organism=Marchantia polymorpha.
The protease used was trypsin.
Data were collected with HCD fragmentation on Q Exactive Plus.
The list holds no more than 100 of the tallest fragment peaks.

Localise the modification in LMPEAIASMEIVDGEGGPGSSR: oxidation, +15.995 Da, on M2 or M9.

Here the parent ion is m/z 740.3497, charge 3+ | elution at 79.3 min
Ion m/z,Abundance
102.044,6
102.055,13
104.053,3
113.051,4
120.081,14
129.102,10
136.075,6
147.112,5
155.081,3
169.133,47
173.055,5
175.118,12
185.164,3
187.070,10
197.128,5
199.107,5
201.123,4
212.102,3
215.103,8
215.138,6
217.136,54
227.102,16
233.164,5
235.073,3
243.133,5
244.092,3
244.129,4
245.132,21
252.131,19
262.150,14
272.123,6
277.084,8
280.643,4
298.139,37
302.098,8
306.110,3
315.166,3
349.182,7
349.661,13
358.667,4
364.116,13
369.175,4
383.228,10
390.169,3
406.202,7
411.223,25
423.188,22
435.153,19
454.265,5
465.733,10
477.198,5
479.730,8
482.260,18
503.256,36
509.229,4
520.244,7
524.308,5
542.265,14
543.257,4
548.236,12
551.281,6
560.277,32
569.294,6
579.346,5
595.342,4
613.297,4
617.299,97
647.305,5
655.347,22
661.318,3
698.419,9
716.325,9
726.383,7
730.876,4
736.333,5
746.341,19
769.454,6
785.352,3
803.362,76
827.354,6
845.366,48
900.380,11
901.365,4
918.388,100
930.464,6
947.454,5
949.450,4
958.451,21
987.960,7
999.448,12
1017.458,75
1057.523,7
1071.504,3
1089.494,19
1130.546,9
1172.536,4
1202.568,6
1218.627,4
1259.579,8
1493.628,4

LMPEAIASM[Oxidation]EIVDGEGGPGSSR, modified at M9. On the basis of b2 at 245.132, b6 at 655.347 and y20²⁺ at 987.960, the site that fits is M9, not M2.

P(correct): 0.99
Labelled peaks: 175.118 (y1), 262.150 (y2), 349.182 (y3), 406.202 (y4), 503.256 (y5), 252.131 (y5²⁺), 560.277 (y6), 280.643 (y6²⁺), 617.299 (y7), 746.341 (y8), 803.362 (y9), 918.388 (y10), 1017.458 (y11), 509.229 (y11²⁺), 1130.546 (y12), 1259.579 (y13), 987.960 (y20²⁺), 245.132 (b2), 542.265 (b5), 655.347 (b6), 726.383 (b7), 1089.494 (b10), 1202.568 (b11), 785.352 (y9-H2O), 900.380 (y10-H2O), 901.365 (y10-NH3), 999.448 (y11-H2O), 217.136 (a2), 155.081 (internal-GP), 173.055 (internal-DG), 187.070 (internal-GE), 199.107 (internal-PE-CO), 212.102 (internal-GGP), 215.103 (internal-VD), 215.138 (internal-EI-CO), 227.102 (internal-PE), 235.073 (internal-SM[Oxidation]), 243.133 (internal-EI), 244.092 (internal-GEG), 272.123 (internal-VDG), 277.084 (internal-M[Oxidation]E), 298.139 (internal-PEA), 302.098 (internal-DGE), 306.110 (internal-ASM[Oxidation]), 364.116 (internal-SM[Oxidation]E), 390.169 (internal-M[Oxidation]EI), 411.223 (internal-PEAI), 435.153 (internal-ASM[Oxidation]E), 477.198 (internal-SM[Oxidation]EI), 482.260 (internal-PEAIA), 569.294 (internal-PEAIAS), 102.055 (imm E), 104.053 (imm M)